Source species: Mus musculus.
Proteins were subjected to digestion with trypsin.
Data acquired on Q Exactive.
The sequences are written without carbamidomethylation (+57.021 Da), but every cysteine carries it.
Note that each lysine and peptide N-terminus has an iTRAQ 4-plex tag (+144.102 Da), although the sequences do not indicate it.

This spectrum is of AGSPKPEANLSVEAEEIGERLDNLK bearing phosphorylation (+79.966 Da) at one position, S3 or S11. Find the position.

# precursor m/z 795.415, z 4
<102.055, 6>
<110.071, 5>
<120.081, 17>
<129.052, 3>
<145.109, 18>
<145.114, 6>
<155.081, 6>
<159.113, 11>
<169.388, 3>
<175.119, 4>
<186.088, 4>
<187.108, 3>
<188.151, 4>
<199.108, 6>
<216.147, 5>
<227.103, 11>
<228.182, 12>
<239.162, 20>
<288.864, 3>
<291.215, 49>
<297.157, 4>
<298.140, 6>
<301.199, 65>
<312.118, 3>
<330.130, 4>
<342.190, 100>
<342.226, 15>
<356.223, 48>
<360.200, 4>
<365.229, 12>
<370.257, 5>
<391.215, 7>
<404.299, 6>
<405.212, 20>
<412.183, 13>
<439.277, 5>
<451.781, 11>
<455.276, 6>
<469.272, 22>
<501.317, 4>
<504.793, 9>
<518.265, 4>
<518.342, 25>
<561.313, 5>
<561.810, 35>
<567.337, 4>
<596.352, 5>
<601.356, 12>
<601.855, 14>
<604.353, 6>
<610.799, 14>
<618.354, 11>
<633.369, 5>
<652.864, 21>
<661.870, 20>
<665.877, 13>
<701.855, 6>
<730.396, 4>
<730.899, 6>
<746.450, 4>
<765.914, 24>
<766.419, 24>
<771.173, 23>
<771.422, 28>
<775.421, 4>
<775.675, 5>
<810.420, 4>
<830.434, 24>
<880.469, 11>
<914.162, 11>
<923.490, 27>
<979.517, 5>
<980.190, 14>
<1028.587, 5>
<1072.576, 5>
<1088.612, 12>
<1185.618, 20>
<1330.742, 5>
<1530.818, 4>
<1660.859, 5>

The ion evidence from b5^2 at 405.212, y15^2 at 923.490 and y20^2 at 1185.618 matches a modified S3 and not a modification on S11. Site: S3. Peptide: AGS[Phospho]PKPEANLSVEAEEIGERLDNLK.

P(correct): 99%
Annotation: 291.215 (y1) | 404.299 (y2) | 518.342 (y3) | 633.369 (y4) | 746.450 (y5) | 451.781 (y6^2) | 1088.612 (y8) | 601.356 (y9^2) | 1330.742 (y10) | 665.877 (y10^2) | 730.396 (y11^2) | 1530.818 (y12) | 765.914 (y12^2) | 830.434 (y13^2) | 923.490 (y15^2) | 1072.576 (y18^2) | 1185.618 (y20^2) | 216.147 (b1) | 405.212 (b5^2) | 518.265 (b7^2) | 610.799 (b9^2) | 501.317 (y3-NH3) | 342.190 (b3-H3PO4) | 356.223 (b5-H3PO4^2) | 469.272 (b7-H3PO4^2) | 504.793 (b8-H3PO4^2) | 561.810 (b9-H3PO4^2) | 618.354 (b10-H3PO4^2) | 661.870 (b11-H3PO4^2) | 701.855 (b11-H2O^2) | 188.151 (a1) | 159.113 (int SV-CO) | 186.088 (int AN) | 187.108 (int SV) | 199.108 (int PE-CO) | 227.103 (int PE) | 298.140 (int PEA) | 312.118 (int EAE-H2O) | 330.130 (int EAE) | 370.257 (int PK) | 412.183 (int PEAN) | 596.352 (int PKPE) | 102.055 (imm E) | 145.109 (tag ion) | 601.855 (y9^2 isotope) | 730.899 (y11^2 isotope) | 766.419 (y12^2 isotope)